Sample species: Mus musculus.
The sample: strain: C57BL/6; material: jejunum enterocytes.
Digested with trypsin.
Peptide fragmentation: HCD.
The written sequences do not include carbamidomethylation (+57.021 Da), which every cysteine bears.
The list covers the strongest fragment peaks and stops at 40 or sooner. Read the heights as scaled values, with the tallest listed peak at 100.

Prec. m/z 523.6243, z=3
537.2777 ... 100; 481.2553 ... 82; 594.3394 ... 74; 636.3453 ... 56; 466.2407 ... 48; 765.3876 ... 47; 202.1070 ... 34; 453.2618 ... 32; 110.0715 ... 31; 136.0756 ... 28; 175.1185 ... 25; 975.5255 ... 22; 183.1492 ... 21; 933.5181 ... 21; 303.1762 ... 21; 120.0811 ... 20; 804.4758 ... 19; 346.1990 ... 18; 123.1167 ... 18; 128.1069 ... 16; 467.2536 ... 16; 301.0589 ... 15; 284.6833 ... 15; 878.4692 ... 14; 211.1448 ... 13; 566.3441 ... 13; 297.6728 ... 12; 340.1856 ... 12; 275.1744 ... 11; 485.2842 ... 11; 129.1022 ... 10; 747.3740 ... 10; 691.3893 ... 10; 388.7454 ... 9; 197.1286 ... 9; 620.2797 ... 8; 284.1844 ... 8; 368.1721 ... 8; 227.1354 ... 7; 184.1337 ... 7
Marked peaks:
y1 +R 175.1185
y2 +Q 303.1762
y3 +Y 466.2407
y4 +A 537.2777
y5 +V 636.3453
y6 +E 765.3876
y7 +L 878.4692
y8 +P 975.5255
b2 +[+26.0157]-LG 197.1286
b4 +FH 481.2553
b5 +L 594.3394
b5++ 297.6728
b6 +P 691.3893
b6++ 346.1990
b7 +L 804.4758
b8 +E 933.5181
y6-H2O 747.3740
a4 453.2618
a5 566.3441
int. LP-CO 183.1492
int. LP 211.1448
int. PLE 340.1856
H immonium 110.0715
F immonium 120.0811
Y immonium 136.0756
Best candidate: [+26.0157]-LGFHLPLEVAYQR - probable, 85% / another sequence or form - outside chance, 15%
Theoretical neutral mass: 1567.8511 Da; Backbone bonds with an ion: 10 of 12; Protein: Plectin (Plec, Q9QXS1); Species: Mus musculus; Measured neutral mass: 1567.851 Da; Residues whose order the peaks leave open: L1-G2, F3-H4